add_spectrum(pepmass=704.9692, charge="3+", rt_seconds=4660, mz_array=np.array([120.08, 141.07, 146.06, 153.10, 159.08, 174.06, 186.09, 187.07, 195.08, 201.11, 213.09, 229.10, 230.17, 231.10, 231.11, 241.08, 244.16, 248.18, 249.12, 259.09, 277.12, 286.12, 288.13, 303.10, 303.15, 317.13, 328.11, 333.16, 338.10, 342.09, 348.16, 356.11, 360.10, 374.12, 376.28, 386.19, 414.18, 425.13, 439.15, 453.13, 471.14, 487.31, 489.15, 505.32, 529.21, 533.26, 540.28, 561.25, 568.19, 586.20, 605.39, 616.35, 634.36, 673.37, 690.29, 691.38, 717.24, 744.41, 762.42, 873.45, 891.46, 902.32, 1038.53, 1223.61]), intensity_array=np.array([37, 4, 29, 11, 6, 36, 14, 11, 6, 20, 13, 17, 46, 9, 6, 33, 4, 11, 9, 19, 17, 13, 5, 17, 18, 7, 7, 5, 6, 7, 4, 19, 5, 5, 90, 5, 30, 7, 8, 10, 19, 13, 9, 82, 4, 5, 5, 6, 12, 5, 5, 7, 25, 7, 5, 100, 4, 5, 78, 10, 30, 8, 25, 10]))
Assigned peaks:
y4+: 691.38
y1+: 376.28
y2+: 505.32
y5+: 762.42
whole tag: 230.17
F immonium: 120.08
b1+: 174.06
internal EE-H2O: 241.08
internal PMGQ: 414.18
y6+: 891.46
a1+: 146.06
y7+: 1038.53
y3+: 634.36
internal PM-CO: 201.11
internal EED-H2O: 356.11
internal EE: 259.09
b2+: 303.10
internal PM: 229.10
internal FE: 277.12
internal GQ: 186.09
y2-H2O+: 487.31
internal DP: 213.09
internal PMG: 286.12
internal GE: 187.07
y6-H2O+: 873.45
y9+: 1223.61
internal FE-CO: 249.12
internal EEDD: 489.15
internal EE-CO: 231.10
internal DDP: 328.11
y4-H2O+: 673.37
y3-H2O+: 616.35
internal MGQ: 317.13
internal EDD-H2O: 342.09
internal GE-CO: 159.08
internal PMGQF: 561.25
internal EDD: 360.10
internal GQF: 333.16
y5-H2O+: 744.41
internal EED: 374.12
internal PMGQFE: 690.29
y2-H2O++: 244.16
internal FEA: 348.16
Putative peptide: [Acetyl]-MEEDDPMGQFEAGEEK[TMT6plex] [0.99]
Mass error: -0.4 ppm
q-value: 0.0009
Order taken from the database: E3-M7, G8-Q9

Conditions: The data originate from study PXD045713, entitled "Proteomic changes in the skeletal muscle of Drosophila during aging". Taxon: Drosophila melanogaster. The sample: run type: fraction series; strain: w1118; material: thorax (skeletal muscle), male; mixed conditions: age 1 week and 8 weeks; fraction: 13. The protease used was trypsin. Acquisition: HCD on Orbitrap Fusion.